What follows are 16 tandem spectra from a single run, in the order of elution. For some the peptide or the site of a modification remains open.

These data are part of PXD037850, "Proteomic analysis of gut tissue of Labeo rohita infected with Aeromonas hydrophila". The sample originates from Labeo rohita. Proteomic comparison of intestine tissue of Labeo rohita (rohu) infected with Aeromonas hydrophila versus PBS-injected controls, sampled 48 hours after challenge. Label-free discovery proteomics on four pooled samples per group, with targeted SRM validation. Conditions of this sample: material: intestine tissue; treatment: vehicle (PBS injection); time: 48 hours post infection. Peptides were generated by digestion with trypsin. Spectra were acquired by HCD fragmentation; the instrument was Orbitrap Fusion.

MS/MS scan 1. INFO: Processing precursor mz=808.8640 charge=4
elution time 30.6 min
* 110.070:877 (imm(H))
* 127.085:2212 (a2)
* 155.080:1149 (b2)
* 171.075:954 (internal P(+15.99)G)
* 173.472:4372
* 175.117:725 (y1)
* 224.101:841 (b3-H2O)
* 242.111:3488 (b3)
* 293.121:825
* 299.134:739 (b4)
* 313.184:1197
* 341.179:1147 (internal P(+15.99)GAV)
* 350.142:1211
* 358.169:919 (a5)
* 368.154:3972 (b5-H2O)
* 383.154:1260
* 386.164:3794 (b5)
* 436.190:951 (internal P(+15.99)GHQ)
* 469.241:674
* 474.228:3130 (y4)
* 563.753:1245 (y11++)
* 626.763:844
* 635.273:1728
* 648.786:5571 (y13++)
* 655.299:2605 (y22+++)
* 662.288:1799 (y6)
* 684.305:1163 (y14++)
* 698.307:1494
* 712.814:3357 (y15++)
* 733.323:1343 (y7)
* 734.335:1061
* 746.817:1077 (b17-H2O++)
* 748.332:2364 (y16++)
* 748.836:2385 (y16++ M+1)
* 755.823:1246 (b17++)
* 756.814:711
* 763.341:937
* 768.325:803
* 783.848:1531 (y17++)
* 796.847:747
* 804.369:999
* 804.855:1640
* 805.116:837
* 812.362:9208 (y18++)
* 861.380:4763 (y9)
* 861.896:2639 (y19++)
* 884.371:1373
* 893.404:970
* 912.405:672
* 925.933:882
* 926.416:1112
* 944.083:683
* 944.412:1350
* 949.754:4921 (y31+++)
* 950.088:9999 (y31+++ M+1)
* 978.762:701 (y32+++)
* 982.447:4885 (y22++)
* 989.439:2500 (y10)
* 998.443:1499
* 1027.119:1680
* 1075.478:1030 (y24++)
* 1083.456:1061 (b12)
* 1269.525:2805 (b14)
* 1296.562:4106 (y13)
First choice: GPSGSP(+15.99)GP(+15.99)DGNKGEP(+15.99)GAVGAAGAP(+15.99)GHQGAAGMP(+15.99)GER, probability 65% / none of these, probability 35%

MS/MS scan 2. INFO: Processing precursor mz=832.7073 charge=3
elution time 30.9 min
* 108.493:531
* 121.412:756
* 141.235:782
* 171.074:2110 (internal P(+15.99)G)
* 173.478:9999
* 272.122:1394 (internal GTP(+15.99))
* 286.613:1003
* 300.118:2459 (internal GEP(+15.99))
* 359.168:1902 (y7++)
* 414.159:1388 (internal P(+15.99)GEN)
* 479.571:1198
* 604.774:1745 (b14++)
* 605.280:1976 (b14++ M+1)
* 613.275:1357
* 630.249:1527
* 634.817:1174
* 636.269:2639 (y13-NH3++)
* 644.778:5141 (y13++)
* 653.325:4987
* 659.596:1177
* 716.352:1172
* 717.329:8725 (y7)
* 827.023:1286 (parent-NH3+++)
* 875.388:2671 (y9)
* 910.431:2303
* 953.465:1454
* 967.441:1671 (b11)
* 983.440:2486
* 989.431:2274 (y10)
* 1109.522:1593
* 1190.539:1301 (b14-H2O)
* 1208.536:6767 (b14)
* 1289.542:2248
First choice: GDTGPAGPKGEP(+15.99)GAP(+15.99)GENGTP(+15.99)GAM(+15.99)GPR, probability 25% / GDTGPAGPKGEP(+15.99)GAP(+15.99)GENGTP(+15.99)GAMGP(+15.99)R, probability 10% / none of these, probability 65%
The fragments leave the site open.

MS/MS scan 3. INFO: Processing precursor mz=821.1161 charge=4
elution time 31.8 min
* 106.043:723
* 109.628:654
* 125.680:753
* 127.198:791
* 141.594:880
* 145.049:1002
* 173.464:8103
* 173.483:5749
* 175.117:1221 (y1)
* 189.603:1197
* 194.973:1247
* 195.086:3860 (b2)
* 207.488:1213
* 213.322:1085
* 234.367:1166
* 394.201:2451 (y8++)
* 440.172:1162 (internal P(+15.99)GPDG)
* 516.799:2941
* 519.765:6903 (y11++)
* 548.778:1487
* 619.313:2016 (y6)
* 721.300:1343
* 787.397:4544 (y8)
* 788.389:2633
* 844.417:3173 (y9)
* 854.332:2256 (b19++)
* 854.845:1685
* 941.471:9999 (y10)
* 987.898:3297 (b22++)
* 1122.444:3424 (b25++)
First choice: GHP(+15.99)GPAGSP(+15.99)GDKGDSGEDGPP(+15.99)GPDGPPGPAGTTGQR, probability 30% / none of these, probability 70%

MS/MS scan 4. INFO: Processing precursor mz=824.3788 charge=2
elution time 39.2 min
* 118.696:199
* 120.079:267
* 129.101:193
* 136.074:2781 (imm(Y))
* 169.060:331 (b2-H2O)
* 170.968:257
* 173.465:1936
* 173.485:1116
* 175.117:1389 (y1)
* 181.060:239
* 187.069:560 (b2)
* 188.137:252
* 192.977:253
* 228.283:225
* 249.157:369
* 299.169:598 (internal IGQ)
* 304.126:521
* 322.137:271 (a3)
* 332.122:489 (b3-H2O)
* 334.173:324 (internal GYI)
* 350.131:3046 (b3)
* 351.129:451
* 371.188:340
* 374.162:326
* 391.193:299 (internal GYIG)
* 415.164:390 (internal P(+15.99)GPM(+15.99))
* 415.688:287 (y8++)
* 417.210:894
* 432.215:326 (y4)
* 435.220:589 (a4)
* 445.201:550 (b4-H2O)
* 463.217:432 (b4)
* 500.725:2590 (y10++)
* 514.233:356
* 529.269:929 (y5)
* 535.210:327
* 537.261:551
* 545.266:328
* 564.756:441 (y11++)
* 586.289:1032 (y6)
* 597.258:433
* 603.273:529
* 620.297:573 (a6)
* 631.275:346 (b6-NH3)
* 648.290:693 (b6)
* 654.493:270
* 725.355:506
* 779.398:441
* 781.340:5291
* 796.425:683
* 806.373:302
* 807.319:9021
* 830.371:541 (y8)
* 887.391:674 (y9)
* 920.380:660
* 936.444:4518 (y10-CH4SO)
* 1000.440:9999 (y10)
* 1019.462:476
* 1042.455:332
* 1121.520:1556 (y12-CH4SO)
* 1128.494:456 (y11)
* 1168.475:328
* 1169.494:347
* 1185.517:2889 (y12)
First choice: EGYIGQP(+15.99)GPM(+15.99)GPP(+15.99)GSR, probability 60% / EGYIGQP(+15.99)GP(+15.99)MGPP(+15.99)GSR, probability 15% / none of these, probability 25%
The fragments leave the site open.

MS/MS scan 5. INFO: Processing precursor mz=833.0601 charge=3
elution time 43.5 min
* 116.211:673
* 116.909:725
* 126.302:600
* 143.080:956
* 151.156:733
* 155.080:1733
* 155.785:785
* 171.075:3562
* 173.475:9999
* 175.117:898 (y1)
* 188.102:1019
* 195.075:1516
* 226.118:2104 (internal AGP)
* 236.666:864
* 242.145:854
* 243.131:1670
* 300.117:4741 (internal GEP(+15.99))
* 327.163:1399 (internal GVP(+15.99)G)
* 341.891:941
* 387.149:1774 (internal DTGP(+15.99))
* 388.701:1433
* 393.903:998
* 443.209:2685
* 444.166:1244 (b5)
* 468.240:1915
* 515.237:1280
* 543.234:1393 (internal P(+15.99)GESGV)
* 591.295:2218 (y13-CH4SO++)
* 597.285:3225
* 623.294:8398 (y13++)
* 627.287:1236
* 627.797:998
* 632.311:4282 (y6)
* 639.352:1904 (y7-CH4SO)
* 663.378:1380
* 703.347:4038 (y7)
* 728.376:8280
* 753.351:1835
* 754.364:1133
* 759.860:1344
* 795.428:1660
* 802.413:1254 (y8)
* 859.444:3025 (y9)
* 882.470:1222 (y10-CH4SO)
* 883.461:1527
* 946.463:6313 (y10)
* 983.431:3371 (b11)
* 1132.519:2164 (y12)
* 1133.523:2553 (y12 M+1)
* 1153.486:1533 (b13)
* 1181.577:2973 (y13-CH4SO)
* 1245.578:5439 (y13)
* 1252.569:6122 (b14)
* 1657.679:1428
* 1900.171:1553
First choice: GDTGP(+15.99)AGPKGEP(+15.99)GVP(+15.99)GESGVAGVM(+15.99)GPR, probability 20% / GDTGPAGP(+15.99)KGEP(+15.99)GVP(+15.99)GESGVAGVM(+15.99)GPR, probability 10% / GDTGP(+15.99)AGPKGEP(+15.99)GVP(+15.99)GESGVAGVMGP(+15.99)R, probability 5% / none of these, probability 65%
The fragments leave the site open.

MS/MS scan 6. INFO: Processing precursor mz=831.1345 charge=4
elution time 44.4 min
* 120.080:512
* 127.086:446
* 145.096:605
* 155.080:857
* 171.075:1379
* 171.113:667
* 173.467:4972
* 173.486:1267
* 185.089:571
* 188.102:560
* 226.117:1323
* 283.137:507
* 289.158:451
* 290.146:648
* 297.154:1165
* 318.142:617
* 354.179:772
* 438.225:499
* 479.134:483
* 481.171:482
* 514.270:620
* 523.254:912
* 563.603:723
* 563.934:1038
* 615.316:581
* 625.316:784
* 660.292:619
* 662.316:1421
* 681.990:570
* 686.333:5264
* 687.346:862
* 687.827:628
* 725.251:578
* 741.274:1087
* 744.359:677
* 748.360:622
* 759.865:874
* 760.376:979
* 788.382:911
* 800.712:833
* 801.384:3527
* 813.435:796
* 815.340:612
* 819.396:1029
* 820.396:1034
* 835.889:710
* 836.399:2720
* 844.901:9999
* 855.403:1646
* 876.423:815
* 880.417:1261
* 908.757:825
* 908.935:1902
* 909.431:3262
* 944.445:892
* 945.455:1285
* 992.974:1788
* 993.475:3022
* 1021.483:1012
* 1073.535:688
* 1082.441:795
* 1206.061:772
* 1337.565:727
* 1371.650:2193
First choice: unidentified

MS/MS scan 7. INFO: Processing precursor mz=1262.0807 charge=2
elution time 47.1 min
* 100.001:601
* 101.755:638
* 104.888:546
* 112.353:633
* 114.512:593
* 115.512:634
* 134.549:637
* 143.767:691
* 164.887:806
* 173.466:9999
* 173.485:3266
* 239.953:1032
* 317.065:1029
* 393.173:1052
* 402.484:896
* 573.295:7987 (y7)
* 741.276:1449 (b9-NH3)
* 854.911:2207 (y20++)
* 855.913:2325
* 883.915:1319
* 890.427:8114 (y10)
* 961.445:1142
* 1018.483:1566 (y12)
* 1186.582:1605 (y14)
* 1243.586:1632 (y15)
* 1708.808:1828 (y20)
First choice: GNDGNTGAAGPP(+15.99)GPTGPAGAP(+15.99)GFP(+15.99)GGAGAK, probability 35% / none of these, probability 65%

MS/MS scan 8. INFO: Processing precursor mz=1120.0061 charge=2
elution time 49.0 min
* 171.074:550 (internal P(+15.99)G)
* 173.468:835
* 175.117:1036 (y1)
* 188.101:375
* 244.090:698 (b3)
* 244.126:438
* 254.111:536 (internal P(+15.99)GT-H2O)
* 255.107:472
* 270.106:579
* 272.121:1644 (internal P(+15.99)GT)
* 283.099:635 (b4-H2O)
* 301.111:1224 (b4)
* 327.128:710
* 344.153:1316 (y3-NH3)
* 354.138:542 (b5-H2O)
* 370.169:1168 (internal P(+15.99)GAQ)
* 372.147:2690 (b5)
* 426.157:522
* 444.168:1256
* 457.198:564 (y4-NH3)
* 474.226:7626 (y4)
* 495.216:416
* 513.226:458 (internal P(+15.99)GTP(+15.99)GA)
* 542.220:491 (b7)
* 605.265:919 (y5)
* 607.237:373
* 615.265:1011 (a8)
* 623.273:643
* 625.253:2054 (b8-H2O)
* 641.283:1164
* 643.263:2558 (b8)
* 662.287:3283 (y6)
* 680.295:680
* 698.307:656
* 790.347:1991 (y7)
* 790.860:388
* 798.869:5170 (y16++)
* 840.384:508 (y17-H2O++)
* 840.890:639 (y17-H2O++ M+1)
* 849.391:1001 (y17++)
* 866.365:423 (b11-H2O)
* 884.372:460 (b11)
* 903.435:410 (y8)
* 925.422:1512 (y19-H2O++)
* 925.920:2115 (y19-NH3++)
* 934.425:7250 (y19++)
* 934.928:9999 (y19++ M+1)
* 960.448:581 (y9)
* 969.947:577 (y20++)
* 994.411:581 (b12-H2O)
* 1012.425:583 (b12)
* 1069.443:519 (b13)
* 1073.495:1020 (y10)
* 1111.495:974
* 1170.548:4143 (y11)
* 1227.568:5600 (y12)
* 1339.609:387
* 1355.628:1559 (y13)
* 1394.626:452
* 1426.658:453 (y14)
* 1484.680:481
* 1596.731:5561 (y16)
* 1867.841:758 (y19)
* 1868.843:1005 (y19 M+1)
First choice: GDAGAP(+15.99)GTP(+15.99)GAQGPP(+15.99)GLQGMP(+15.99)GER, probability 75% / none of these, probability 25%

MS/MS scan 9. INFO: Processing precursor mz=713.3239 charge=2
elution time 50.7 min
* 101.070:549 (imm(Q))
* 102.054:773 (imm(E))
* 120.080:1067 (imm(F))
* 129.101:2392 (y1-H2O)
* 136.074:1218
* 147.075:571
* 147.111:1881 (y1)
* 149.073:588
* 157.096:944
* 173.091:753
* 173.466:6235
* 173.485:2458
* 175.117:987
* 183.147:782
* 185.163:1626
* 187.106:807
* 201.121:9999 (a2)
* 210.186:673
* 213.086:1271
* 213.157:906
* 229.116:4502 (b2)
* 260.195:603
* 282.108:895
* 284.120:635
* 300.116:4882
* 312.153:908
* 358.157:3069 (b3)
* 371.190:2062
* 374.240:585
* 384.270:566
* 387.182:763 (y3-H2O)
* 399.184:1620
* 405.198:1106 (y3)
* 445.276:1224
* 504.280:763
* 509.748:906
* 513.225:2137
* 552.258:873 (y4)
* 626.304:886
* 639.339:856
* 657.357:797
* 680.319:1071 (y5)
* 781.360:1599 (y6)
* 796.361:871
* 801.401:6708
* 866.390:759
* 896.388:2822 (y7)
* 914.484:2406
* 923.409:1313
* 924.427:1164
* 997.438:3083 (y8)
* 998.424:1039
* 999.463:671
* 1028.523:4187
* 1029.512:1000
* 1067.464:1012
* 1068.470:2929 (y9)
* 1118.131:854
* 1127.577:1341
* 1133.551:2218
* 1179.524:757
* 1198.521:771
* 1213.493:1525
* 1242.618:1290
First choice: DLEATN(+0.98)TQFEEK, probability 99%
Error: +1.8 ppm
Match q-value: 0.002

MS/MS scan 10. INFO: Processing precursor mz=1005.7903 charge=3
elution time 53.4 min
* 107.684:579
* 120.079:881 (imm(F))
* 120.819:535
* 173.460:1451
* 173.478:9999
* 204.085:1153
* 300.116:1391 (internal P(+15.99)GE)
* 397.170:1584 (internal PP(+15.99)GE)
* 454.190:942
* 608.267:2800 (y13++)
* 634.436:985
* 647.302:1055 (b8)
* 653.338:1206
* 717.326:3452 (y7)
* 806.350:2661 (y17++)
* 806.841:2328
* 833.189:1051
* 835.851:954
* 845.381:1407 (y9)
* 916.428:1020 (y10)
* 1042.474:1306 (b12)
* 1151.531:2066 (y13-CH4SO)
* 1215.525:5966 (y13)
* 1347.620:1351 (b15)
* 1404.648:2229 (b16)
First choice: GPPGPPGSP(+15.99)GPQGFTGPP(+15.99)GEP(+15.99)GEAGAP(+15.99)GAM(+15.99)GPR, probability 35% / none of these, probability 65%

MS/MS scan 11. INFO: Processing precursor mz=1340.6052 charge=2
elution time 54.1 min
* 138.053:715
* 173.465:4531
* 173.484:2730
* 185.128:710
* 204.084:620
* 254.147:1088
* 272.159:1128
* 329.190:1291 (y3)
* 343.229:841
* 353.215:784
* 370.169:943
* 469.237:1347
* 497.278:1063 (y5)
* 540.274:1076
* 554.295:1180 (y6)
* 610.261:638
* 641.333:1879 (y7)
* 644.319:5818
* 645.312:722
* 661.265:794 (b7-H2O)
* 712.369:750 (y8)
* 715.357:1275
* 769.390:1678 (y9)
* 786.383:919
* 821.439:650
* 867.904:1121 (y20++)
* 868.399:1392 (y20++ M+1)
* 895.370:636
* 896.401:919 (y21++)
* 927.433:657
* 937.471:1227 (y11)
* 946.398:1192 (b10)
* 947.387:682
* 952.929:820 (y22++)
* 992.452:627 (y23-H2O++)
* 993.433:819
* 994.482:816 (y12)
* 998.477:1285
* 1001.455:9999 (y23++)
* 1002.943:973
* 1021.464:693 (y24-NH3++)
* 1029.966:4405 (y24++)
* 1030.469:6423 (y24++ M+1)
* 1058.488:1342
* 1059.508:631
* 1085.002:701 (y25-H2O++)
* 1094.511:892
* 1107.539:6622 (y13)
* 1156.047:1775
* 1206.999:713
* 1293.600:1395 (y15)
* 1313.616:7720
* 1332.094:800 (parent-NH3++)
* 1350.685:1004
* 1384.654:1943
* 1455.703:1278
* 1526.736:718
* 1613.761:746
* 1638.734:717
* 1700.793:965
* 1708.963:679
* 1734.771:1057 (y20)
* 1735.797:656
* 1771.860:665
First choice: GFTGMQGPP(+15.99)GPP(+15.99)GSSGEP(+15.99)GPAGASGPAGPR, probability 35% / none of these, probability 65%

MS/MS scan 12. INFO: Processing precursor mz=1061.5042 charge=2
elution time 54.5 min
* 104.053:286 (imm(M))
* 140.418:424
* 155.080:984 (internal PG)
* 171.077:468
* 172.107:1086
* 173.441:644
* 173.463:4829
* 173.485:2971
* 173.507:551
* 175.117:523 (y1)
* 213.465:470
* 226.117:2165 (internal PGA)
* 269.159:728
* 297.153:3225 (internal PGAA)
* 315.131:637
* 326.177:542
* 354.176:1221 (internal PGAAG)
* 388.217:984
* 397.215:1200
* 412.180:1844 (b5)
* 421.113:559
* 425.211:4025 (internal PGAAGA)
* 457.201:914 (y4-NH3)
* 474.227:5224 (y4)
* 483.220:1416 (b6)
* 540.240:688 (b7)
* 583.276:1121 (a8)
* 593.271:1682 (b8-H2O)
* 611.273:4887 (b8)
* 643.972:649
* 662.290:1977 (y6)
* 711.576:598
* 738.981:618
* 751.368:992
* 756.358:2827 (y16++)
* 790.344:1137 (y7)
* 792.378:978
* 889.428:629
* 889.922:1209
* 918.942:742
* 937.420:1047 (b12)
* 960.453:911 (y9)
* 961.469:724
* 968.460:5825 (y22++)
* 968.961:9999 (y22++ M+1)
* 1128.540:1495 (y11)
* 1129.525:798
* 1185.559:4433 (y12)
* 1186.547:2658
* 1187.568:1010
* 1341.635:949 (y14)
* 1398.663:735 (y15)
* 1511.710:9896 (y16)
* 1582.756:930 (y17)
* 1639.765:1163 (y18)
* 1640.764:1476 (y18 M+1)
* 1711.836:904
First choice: GEPGAAGAP(+15.99)GGVGPAGLQGMP(+15.99)GER, probability 75% / none of these, probability 25%

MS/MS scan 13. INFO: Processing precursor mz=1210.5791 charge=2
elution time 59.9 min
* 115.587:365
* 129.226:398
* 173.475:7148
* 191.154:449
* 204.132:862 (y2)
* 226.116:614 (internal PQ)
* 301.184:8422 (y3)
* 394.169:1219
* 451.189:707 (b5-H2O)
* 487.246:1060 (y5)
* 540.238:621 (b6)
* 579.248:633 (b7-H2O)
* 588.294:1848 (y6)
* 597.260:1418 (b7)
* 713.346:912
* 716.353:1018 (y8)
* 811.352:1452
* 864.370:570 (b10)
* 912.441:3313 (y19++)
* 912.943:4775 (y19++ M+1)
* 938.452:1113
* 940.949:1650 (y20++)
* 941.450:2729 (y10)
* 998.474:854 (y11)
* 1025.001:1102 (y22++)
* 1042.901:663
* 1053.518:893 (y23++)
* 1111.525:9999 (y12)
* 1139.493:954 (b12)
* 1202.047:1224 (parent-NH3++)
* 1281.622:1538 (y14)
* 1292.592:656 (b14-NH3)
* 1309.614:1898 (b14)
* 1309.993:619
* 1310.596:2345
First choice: GEQGPAGPP(+15.99)GFQGLP(+15.99)GPQGATGEPGK, probability 70% / none of these, probability 30%

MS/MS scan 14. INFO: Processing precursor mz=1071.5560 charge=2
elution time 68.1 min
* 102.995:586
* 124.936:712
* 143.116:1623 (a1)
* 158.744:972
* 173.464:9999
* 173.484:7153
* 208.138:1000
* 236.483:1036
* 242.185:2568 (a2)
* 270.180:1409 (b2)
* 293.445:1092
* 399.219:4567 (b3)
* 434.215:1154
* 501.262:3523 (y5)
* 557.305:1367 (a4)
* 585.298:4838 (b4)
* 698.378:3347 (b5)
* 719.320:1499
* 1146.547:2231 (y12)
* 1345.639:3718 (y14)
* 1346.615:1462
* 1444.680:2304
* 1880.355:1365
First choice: (+57.02)-LVEWIVAQC(+57.02)GSGVGKPEAGK, probability 40% / none of these, probability 60%

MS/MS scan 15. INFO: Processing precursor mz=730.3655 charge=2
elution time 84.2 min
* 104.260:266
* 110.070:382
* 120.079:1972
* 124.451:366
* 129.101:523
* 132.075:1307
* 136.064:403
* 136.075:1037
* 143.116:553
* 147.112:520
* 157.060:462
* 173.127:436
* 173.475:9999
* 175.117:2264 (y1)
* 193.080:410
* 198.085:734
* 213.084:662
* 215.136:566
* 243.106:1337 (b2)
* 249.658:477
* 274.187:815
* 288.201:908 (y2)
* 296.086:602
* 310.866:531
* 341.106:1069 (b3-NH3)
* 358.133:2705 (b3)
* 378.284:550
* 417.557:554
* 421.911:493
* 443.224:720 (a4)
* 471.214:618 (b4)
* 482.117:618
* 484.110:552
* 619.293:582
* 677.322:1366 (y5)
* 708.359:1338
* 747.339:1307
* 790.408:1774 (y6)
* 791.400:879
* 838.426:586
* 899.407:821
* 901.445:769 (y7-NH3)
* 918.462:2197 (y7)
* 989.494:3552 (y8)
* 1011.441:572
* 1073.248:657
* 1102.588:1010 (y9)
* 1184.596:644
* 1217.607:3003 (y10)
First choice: (+57.02)-GQDLAQIMEEIR, probability 70% / none of these, probability 30%

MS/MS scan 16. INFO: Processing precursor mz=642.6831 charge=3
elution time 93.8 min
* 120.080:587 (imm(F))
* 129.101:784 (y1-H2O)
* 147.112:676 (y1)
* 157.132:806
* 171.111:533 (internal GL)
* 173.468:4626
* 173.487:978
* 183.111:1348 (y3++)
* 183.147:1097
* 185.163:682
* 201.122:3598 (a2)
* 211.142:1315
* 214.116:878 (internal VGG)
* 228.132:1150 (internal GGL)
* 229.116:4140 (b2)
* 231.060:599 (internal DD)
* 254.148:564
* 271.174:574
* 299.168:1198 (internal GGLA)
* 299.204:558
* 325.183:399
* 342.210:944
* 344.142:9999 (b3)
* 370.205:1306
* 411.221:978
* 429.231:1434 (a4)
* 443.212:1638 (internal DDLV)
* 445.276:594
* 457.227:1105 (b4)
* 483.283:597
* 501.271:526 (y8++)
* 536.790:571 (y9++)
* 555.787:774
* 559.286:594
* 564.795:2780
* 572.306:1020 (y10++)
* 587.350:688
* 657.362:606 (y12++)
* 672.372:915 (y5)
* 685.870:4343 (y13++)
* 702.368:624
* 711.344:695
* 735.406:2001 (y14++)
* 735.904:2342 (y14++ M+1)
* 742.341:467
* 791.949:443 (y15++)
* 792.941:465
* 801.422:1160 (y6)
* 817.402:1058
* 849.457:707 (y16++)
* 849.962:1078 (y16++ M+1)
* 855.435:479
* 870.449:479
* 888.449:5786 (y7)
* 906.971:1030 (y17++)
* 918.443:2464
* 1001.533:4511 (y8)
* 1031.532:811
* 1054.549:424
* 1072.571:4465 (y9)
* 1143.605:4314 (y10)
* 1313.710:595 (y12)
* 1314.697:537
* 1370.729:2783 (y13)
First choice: IDDLVGGLAALSELH(+57.02)AFK, probability 70% / none of these, probability 30%